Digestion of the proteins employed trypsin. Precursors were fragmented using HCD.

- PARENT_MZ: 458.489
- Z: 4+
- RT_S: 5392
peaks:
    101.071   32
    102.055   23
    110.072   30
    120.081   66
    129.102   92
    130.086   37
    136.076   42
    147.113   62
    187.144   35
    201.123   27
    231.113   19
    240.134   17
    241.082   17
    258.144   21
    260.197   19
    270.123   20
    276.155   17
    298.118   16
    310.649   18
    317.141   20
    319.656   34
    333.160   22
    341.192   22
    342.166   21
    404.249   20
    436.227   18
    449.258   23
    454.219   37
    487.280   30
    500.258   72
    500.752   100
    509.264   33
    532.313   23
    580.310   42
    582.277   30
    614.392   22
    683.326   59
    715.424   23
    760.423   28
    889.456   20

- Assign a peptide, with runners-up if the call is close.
  EWRQTLQEDLQKEK
Confidence: 99%

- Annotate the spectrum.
  101.071	Imm-Q
102.055	a_1
129.102	y_1-H2O
130.086	y_1-NH3
147.113	y_1
258.144	y_2-H2O
276.155	y_2
298.118	b_2-H2O
342.166	b_5-H2O++
404.249	y_3
436.227	y_7-H2O++
454.219	b_3-H2O
500.258	y_8-H2O++
500.752	y_8-NH3++
509.264	y_8++
532.313	y_4
582.277	b_4-H2O
683.326	b_5-H2O
760.423	y_6
889.456	y_7

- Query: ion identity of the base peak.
  m/z 500.752 is labelled y_8-NH3++, which refers to the last 8 residues (QEDLQKEK), charge 2+ after loss of ammonia.

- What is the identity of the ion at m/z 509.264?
  Ion: y_8++. m/z: 509.264. Corresponds to the last 8 residues (QEDLQKEK), charge 2+.

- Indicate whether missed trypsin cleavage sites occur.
  Yes, 2; the enzyme did not cut after R3 and K12.